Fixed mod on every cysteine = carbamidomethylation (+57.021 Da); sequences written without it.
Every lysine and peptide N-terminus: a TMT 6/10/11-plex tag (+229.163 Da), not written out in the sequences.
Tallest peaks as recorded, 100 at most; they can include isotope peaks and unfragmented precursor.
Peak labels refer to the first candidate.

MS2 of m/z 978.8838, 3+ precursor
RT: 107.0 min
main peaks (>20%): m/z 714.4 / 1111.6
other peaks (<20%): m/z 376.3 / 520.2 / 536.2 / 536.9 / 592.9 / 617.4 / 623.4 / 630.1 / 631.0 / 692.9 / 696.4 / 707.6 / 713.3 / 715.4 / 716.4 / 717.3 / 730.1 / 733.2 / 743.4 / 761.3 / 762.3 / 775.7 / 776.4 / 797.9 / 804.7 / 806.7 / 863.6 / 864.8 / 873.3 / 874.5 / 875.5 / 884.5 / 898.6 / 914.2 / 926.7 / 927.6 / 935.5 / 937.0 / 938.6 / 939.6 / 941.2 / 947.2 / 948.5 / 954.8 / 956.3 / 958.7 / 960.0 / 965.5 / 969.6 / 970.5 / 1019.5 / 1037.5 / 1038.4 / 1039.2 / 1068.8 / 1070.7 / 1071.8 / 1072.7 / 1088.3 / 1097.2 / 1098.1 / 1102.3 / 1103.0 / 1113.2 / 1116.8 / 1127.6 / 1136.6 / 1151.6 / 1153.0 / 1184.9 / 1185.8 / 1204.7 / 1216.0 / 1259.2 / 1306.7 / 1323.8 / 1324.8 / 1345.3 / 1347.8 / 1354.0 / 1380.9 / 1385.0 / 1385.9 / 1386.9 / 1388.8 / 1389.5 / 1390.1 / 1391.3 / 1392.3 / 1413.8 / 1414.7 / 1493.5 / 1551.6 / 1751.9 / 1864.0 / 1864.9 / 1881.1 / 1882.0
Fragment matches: 1111.6: b16²⁺, 714.4: y5, 715.4: y5 iso1, 806.7: y11²⁺, 874.5: b6, 1323.8: b10, 1071.8: y6, 592.9: y7²⁺, 761.3: b5, 1184.9: y7, 1151.6: b8, 1037.5: b7, 1385.0: y9, 692.9: y9²⁺, 1072.7: y6 iso1, 617.4: y4, 1185.8: y7 iso1, 875.5: b6 iso1, 1864.0: b15, 1038.4: b7 iso1, 1385.9: y9 iso1, 762.3: b5 iso1, 1864.9: b15 iso1
Sequence: GNQTMLYNGDQVSLLKPPSGK
Conf.: 99%
Molecular formula: C121[13C]12H219N30[15N]3O38S
Monoisotopic mass: 2933.6253 Da
Precursor mass error: +1.4 ppm
Matched intensity: 61%
Backbone bonds with an ion: 10 of 20
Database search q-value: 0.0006
Protein: Serine/threonine-protein kinase Chk2 (PAPYR_4297, A0ABQ8UQF8)
Protein positions: 110-130
Protein's organism: Paratrimastix pyriformis
Neutral mass: 2933.630 Da
Stretches of unproven order: G1-M5, G9-D10, Q11-V12, S13-L14, P18-K21

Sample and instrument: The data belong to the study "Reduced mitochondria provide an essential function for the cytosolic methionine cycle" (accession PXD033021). The sample is from Paratrimastix pyriformis. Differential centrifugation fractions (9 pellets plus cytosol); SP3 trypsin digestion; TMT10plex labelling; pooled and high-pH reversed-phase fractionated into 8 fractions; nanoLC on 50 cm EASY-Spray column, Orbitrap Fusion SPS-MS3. Recorded for this sample: material: cells; tmt channels: differential centrifugation subcellular fractions (LOPIT). The sample was digested using trypsin. Instrument = Orbitrap Fusion; fragmentation = CID. Fragment m/z values are accurate only to about 0.5.